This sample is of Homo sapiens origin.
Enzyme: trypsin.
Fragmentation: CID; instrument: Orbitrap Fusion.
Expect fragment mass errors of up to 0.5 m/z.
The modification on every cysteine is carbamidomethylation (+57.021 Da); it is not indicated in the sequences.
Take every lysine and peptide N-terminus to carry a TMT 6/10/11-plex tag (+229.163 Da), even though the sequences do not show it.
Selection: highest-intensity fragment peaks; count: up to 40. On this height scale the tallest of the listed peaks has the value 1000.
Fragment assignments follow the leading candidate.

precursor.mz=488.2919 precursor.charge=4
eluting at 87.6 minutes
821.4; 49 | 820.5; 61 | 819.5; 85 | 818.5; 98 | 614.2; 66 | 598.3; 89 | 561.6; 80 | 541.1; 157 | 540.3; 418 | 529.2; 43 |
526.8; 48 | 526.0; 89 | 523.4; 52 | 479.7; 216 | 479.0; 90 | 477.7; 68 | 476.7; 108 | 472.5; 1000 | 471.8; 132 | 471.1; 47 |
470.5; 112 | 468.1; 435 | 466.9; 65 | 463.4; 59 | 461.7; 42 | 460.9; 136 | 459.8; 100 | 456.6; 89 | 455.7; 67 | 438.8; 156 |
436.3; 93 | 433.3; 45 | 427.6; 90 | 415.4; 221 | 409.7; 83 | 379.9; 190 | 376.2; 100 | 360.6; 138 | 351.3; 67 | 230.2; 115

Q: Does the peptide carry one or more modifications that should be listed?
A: Yes, the peptide carries oxidation on M9.

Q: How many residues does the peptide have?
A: It contains 10 residues.

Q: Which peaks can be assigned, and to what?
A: y1 = 376.2; y2 = 523.4; y5^2 = 436.3; y7^2 = 561.6; b3^2 = 415.4; b4^2 = 471.8; b5^2 = 540.3; b6^2 = 614.2; b6^3 = 409.7; b7^3 = 438.8; b8^3 = 476.7; b9^3 = 526.0

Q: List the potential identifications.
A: LKELHFSNM[+15.9949]K 0.99

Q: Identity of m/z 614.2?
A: For m/z 614.2, the assignment is b6^2: the first 6 residues (LKELHF), charge 2+.

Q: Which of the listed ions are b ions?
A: b3, b4, b5, b6, b7, b8 and b9.

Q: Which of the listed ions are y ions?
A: y1, y2, y5 and y7.

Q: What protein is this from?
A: Pleckstrin homology-like domain family A member 1 (PHLDA1, Q8WV24), residues 229 to 238.